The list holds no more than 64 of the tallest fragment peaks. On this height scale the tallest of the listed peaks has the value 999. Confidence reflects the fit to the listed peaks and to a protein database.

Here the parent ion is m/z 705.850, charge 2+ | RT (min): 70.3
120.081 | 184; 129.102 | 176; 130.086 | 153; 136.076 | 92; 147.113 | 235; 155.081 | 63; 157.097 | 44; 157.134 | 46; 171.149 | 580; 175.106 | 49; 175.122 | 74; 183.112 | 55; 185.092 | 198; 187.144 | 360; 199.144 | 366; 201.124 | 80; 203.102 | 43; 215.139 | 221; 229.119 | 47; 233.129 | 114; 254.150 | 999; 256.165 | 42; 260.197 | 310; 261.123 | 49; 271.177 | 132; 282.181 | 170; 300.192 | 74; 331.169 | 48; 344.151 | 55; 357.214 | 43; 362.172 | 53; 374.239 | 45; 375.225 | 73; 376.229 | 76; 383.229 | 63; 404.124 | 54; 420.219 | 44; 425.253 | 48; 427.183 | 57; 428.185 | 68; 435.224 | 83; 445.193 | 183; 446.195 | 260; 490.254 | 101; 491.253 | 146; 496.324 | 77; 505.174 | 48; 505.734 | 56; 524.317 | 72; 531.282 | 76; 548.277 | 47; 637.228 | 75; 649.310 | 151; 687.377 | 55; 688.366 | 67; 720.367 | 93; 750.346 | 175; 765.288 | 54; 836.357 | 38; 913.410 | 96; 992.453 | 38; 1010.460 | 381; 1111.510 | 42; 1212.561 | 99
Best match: VVTTPYTC(+57.02)DQVK, near certain, 99%
Modified residues: carbamidomethylation on C8
Backbone bonds with an ion: 7 of 11
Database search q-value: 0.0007
Measured neutral mass: 1409.685 Da
Residues whose order the peaks leave open: T7-D9, Q10-V11
Ion assignments: y1-H2O 129.102, y1-NH3 130.086, imm(Y) 136.076, y1 147.113, a2 171.149, b2 199.144, b3-H2O 282.181, b3 300.192, y3-NH3 357.214, int TPY 362.172, y3 374.239, b4-H2O 383.229, int C(+57.02)DQ 404.124, int TC(+57.02)DQ 505.174, y8++ 505.734, int PYTC(+57.02)D 637.228, y6 750.346, int PYTC(+57.02)DQ 765.288, y7 913.410, y8-H2O 992.453, y8 1010.460, y9 1111.510, y10 1212.561

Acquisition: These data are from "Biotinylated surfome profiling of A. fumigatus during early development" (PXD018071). The sample comes from Aspergillus fumigatus CEA10. Recorded for this sample: strain: CEA10; extract: SDS buffer extract. Cleavage enzyme: trypsin. Spectrometer: Q Exactive HF.